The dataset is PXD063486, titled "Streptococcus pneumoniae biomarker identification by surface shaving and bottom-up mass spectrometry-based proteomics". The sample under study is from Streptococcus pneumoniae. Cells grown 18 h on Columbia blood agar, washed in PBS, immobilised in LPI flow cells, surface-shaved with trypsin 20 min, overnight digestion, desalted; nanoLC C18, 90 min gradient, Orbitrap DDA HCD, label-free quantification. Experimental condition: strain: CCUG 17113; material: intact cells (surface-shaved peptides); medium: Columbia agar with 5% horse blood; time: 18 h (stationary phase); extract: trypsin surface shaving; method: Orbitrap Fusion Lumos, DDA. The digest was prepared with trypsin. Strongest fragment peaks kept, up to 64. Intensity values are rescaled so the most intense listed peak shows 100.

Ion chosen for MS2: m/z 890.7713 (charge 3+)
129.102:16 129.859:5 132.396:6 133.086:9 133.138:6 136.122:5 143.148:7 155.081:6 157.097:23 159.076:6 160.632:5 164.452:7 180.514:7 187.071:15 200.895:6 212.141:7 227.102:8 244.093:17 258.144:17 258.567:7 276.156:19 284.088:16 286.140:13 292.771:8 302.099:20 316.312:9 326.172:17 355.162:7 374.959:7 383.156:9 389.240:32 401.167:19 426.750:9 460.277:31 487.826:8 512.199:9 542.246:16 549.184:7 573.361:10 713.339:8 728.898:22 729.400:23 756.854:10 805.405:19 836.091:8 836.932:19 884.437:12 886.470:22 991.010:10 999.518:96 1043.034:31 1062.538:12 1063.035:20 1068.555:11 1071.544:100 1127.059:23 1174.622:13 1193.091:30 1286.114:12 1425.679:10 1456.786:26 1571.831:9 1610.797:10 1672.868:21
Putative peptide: VGEDQGSPEVTDGPKTEEELLALEK, 99%
Mods: none
Formula: C113H184N28O46
Bonds covered: 16 of 24
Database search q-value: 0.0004
From protein: Endo-alpha-N-acetylgalactosaminidase (SP_0368, Q2MGH6)
Residues: 73-97
Stretches of unproven order: P8-E9, G13-K15, T16-L20, E24-K25
Assignments: 129.102 a2 | 155.081 int GP | 157.097 b2 | 159.076 int GE-CO | 187.071 int GE | 227.102 int PE | 244.093 int DQ | 258.144 a3 | 276.156 y2 | 284.088 int GED-H2O | 286.140 b3 | 302.099 int GED | 326.172 int PEV | 383.156 b4-H2O | 389.240 y3 | 401.167 b4 | 460.277 y4 | 512.199 b5-NH3 | 542.246 int PEVTD | 573.361 y5 | 728.898 y13++ | 729.400 y13++ isotope | 836.932 y15++ | 886.470 y16++ | 991.010 y18-NH3++ | 999.518 y18++ | 1043.034 y19++ | 1062.538 y20-H2O++ | 1063.035 y20-NH3++ | 1071.544 y20++ | 1127.059 y21-NH3++ | 1174.622 y10 | 1193.091 y22++ | 1286.114 y24++ | 1456.786 y13 | 1571.831 y14 | 1672.868 y15